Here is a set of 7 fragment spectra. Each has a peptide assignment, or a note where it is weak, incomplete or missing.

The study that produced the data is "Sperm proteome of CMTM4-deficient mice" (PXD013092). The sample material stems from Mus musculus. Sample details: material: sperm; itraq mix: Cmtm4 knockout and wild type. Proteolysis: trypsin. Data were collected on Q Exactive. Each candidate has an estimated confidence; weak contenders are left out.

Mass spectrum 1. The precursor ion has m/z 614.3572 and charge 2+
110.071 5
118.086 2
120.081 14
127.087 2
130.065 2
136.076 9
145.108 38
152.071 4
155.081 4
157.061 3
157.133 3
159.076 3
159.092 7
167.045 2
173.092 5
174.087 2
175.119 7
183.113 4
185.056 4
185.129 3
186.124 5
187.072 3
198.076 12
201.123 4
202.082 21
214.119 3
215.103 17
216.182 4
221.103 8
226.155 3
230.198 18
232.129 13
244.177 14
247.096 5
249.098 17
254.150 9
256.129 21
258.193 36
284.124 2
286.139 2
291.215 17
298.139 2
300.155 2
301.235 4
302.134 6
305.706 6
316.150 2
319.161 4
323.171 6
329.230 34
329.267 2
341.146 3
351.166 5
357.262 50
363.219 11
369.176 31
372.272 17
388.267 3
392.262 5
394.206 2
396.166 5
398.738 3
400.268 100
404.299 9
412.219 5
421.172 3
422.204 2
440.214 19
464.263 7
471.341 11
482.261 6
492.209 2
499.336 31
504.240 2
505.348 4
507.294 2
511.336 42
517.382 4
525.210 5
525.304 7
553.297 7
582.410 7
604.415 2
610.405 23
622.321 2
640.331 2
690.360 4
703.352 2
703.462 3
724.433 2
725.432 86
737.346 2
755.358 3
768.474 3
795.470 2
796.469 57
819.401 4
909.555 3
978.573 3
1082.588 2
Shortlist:
1) [iTRAQ4plex]-VLPGVDALSNV (confidence 0.99)
Error: +0.5 ppm
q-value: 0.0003
Identified fragments: y1 (118.086); whole tag (145.108); y2-18 (214.119); y2-17 (215.103); a1 (216.182); y2 (232.129); b1 (244.177); int. PGV (254.150); int. VDA (286.139); int. DAL (300.155); y3-17 (302.134); y3 (319.161); a2 (329.267); b2 (357.262); int. PGVD (369.176); int. PGVDA (440.214); b4 (511.336); int. PGVDAL (553.297); a5 (582.410); b5 (610.405); b6 (725.432); a7 (768.474); b7 (796.469); b8 (909.555); b9-18 (978.573)

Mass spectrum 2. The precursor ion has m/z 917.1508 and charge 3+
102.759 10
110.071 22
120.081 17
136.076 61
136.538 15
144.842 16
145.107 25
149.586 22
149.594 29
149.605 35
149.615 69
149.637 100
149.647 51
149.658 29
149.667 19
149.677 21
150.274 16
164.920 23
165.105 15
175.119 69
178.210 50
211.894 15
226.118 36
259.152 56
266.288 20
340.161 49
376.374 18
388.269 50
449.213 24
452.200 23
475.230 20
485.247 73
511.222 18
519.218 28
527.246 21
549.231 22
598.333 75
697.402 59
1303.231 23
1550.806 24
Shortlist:
1) [iTRAQ4plex]-NPELVPQNYISDSPAQSIVQHLR (confidence 0.90)
Error: -0.4 ppm
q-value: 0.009
Identified fragments: imm(H) (110.071); imm(Y) (136.076); y1 (175.119); b1 (259.152); int. PQN (340.161); b3 (485.247); b4 (598.333); b5 (697.402)

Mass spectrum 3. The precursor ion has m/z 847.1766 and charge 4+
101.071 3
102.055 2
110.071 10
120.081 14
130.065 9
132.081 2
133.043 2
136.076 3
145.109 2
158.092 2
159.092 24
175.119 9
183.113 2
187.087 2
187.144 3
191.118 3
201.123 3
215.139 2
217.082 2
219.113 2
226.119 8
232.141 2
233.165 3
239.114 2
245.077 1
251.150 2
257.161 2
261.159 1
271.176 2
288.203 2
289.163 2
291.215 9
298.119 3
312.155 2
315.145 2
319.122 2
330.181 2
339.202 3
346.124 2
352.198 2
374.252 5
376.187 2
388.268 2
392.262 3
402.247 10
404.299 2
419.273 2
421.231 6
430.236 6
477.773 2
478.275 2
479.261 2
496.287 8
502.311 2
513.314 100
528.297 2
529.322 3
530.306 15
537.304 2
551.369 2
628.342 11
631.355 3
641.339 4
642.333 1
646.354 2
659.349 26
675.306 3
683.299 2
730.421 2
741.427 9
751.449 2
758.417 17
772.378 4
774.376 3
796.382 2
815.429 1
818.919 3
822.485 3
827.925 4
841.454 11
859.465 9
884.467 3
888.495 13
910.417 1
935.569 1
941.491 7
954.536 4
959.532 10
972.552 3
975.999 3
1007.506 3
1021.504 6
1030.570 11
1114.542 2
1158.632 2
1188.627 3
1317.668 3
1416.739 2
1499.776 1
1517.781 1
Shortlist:
1) [iTRAQ4plex]-SGLQEVTLTDEVTHLNC[Carbamidomethyl]WQAAFLDPQLR (confidence 0.99)
Error: -3.6 ppm
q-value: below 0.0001
Identified fragments: imm(Q) (101.071); imm(E) (102.055); imm(H) (110.071); imm(F) (120.081); imm(C(cam)) (133.043); whole tag (145.109); y1-17 (158.092); imm(W) (159.092); y1 (175.119); int. VT-18 (183.113); int. TL-28 (187.144); int. AF-28 (191.118); int. VT (201.123); int. TL (215.139); int. TD (217.082); int. AF (219.113); int. PQ (226.119); b1 (232.141); int. FL-28 (233.165); int. TH (239.114); int. DE (245.077); int. HL (251.150); y4^2 (257.161); int. FL (261.159); y2-17 (271.176); y2 (288.203); b2 (289.163); int. WQ (315.145); int. PQL (339.202); int. TDE (346.124); int. THL (352.198); a3 (374.252); int. FLD (376.187); b3 (402.247); y4-17 (496.287); a4 (502.311); y4 (513.314); b4 (530.306); y5 (628.342); a5 (631.355); b5-18 (641.339); b5 (659.349); a6 (730.421); y6 (741.427); b6 (758.417); b14-18^2 (818.919); b14^2 (827.925); b7-18 (841.454); b7 (859.465); b15^2 (884.467); y7 (888.495); b16^2 (941.491); b8-18 (954.536); y8 (959.532); b8 (972.552); b17^2 (1021.504); y9 (1030.570); b18^2 (1114.542); y10 (1158.632); b10 (1188.627); b11 (1317.668); b12 (1416.739); b13-18 (1499.776); b13 (1517.781)

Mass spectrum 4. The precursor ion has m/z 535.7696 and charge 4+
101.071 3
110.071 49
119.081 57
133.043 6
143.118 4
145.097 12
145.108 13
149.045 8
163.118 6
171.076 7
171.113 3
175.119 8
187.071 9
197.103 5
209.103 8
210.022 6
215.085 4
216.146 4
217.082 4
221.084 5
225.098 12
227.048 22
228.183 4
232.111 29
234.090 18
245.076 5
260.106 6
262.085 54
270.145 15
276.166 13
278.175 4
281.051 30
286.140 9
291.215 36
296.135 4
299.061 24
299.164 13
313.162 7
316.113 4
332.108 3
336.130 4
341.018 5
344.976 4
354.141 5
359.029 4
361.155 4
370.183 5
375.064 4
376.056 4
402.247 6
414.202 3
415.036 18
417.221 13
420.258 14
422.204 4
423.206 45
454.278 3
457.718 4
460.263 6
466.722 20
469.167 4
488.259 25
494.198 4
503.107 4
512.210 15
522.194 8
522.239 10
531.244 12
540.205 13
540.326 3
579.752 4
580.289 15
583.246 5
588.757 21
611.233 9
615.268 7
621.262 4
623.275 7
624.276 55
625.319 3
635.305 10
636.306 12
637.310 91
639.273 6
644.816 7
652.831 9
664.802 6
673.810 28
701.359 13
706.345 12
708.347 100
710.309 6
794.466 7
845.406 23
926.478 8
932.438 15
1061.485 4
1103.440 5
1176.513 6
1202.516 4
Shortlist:
1) [iTRAQ4plex]-ASNAHNPPSDRDK[iTRAQ4plex]ESNI (confidence 0.90)
Error: -2.6 ppm
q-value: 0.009
Identified fragments: imm(H) (110.071); whole tag (145.108); b1 (216.146); b5^2 (313.162); b6^2 (370.183); b3 (417.221); a4 (460.263); b4 (488.259); b5 (625.319); b11-18^2 (637.310); y10^2 (652.831); y11^2 (701.359)

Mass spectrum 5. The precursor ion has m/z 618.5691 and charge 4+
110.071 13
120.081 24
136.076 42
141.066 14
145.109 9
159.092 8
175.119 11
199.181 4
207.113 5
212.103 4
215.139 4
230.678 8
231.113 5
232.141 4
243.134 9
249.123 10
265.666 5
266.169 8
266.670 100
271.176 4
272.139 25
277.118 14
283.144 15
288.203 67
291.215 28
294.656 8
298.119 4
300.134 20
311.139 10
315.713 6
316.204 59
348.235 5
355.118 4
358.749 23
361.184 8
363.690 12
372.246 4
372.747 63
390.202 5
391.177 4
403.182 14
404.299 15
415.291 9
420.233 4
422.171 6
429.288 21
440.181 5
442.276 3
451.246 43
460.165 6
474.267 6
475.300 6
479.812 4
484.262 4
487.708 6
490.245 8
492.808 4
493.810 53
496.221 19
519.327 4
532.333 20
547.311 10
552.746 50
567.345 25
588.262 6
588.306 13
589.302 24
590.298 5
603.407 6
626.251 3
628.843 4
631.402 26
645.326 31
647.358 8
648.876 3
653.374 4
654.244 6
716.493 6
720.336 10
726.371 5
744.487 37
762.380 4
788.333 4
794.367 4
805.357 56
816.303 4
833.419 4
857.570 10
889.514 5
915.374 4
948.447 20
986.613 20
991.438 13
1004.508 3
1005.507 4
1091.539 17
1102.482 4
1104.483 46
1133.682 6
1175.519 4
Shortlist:
1) [iTRAQ4plex]-K[iTRAQ4plex]DVILQDDDVEC[Carbamidomethyl]TMTEK[iTRAQ4plex] (confidence 0.65)
Identified fragments: whole tag (145.109); b2^2 (266.670); y1 (291.215); b3^2 (316.204); b4^2 (372.747); b5^2 (429.288); b2 (532.333); a3 (603.407); b3 (631.402); a4 (716.493); b4 (744.487); b5 (857.570)

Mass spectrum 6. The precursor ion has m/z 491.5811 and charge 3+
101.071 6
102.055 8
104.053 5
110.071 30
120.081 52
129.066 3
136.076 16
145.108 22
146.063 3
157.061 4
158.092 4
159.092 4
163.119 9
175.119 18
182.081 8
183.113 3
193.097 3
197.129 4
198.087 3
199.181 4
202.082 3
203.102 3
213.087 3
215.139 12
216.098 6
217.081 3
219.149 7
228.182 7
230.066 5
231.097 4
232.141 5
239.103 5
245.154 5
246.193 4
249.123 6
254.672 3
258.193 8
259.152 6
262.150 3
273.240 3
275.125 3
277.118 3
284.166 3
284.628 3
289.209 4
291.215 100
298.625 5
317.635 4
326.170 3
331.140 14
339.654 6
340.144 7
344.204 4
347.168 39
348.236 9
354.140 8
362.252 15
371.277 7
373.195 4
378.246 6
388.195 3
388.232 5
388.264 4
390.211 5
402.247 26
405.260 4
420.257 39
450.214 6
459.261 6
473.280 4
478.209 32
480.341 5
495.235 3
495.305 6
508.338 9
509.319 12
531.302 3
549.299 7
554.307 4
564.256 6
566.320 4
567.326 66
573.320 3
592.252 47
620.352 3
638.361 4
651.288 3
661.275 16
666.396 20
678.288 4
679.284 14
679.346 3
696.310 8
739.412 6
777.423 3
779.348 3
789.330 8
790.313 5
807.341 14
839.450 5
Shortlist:
1) [iTRAQ4plex]-SDMNSQVFEK[iTRAQ4plex] (confidence 0.99)
Error: -0.4 ppm
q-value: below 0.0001
Identified fragments: imm(Q) (101.071); imm(E) (102.055); imm(M) (104.053); imm(F) (120.081); whole tag (145.108); int. SQ-18 (198.087); int. NS (202.082); int. SQ (216.098); b1 (232.141); int. FE-28 (249.123); int. FE (277.118); y3^2 (284.166); y1 (291.215); b2 (347.168); y2-18 (402.247); y2 (420.257); a3 (450.214); b3 (478.209); a4 (564.256); y3 (567.326); b4 (592.252); a5 (651.288); b5-18 (661.275); y4 (666.396); b5 (679.284); y5-17 (777.423); a6 (779.348); b6-18 (789.330); b6-17 (790.313); b6 (807.341)

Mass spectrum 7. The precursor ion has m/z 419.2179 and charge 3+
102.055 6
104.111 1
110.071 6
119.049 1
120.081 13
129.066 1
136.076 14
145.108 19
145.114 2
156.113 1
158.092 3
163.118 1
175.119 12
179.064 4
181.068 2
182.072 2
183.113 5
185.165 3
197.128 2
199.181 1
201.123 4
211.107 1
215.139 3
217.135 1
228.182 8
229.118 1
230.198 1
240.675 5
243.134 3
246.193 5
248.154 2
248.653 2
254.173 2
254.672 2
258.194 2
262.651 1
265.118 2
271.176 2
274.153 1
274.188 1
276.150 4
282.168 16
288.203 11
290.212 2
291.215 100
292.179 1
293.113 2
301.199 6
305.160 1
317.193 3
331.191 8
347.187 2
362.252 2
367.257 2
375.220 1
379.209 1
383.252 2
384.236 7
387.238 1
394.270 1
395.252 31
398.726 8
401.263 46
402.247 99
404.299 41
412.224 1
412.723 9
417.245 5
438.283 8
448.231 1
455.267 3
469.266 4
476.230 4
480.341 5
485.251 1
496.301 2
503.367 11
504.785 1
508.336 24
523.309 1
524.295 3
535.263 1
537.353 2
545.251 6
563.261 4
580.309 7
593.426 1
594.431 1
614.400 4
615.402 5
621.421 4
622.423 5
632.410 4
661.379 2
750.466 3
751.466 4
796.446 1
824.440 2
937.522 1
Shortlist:
1) [iTRAQ4plex]-MAESLYEIR (confidence 0.90)
Error: -6.5 ppm
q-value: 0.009
Identified fragments: imm(E) (102.055); imm(Y) (136.076); whole tag (145.108); y1-17 (158.092); y1 (175.119); a1 (248.154); y2-17 (271.176); b1 (276.150); y2 (288.203); b2 (347.187); y3 (417.245); a3 (448.231); b3 (476.230); a4 (535.263); b4-18 (545.251); b4 (563.261); y4 (580.309)